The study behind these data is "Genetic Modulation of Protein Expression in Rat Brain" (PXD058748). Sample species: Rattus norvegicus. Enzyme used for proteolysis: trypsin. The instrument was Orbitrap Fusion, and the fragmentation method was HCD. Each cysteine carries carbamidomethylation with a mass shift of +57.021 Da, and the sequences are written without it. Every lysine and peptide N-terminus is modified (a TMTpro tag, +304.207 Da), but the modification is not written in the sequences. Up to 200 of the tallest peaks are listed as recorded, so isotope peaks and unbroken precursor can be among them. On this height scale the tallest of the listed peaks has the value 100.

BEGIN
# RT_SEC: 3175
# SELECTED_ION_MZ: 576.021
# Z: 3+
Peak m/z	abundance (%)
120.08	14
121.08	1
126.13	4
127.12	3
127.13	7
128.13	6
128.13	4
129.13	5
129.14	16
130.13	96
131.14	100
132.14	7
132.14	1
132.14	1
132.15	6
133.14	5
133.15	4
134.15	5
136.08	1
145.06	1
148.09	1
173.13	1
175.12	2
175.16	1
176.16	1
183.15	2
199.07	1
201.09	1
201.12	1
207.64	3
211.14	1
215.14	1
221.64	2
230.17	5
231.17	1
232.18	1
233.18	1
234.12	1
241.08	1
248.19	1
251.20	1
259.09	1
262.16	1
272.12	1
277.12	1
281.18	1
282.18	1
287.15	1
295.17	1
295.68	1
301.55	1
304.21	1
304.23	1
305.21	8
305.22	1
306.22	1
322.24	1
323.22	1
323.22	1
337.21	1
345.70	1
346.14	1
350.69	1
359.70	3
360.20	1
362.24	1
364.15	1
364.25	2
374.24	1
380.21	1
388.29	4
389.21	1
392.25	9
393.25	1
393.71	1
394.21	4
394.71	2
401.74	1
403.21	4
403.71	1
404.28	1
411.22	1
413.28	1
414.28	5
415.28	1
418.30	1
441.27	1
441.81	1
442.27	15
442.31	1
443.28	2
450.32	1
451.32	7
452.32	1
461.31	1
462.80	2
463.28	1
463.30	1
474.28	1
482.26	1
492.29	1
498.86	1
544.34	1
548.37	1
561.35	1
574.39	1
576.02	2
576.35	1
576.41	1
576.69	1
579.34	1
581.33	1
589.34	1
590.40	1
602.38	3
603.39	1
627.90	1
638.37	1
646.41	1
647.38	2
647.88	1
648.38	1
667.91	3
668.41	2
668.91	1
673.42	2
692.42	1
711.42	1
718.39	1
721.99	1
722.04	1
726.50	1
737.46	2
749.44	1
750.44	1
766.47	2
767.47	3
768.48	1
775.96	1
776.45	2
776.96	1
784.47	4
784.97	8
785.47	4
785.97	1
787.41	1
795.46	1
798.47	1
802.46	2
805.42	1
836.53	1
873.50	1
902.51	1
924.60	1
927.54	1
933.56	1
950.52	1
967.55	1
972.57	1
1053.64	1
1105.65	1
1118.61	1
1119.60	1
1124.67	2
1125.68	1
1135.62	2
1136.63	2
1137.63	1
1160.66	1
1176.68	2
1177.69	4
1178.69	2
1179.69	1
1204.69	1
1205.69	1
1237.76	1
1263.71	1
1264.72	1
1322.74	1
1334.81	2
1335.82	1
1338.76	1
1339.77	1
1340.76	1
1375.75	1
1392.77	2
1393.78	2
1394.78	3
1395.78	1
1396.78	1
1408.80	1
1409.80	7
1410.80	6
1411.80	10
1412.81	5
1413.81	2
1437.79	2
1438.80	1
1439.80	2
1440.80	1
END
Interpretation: SPIAEAVFRK (99%)
PTMs: only the fixed ones | Formula: C67[13C]14H134N16[15N]4O20 | Calculated mass: 1725.0434 Da | Matched intensity: 64% | Measured neutral mass: 1725.041 Da
Marked peaks: 451.32 y(1), 304.21 y(2)++, 924.60 y(5), 462.80 y(5)++, 1053.64 y(6), 1124.67 y(7), 1237.76 y(8), 1334.81 y(9), 667.91 y(9)++, 392.25 b(1), 602.38 b(3), 673.42 b(4), 802.46 b(5), 873.50 b(6), 972.57 b(7), 638.37 b(9)++, 590.40 y(2)-NH3, 737.46 y(3)-NH3, 836.53 y(4)-NH3, 364.25 a(1), 461.31 a(2), 574.39 a(3), 576.02 prec+++, 272.12 internal AEA, 282.18 internal PIA, 411.22 internal PIAE, 474.28 internal AVFR, 482.26 internal PIAEA, 581.33 internal PIAEAV, 120.08 Imm-F, 305.21 whole tag, 126.13 reporter ion, 127.12 reporter ion, 127.13 reporter ion, 128.13 reporter ion, 128.13 reporter ion, 129.13 reporter ion, 129.14 reporter ion, 130.13 reporter ion, 131.14 reporter ion, 132.14 reporter ion, 132.14 reporter ion, 132.14 reporter ion, 132.15 reporter ion, 133.14 reporter ion, 133.15 reporter ion, 134.15 reporter ion, 121.08 Imm-F isotope, 306.22 whole tag isotope, 393.25 b(1) isotope, 452.32 y(1) isotope, 463.30 y(5)++ isotope, 576.35 prec+++ isotope, 576.69 prec+++ 2nd isotope, 603.39 b(3) isotope, 668.41 y(9)++ isotope, 668.91 y(9)++ 2nd isotope, 1125.68 y(7) isotope, 1335.82 y(9) isotope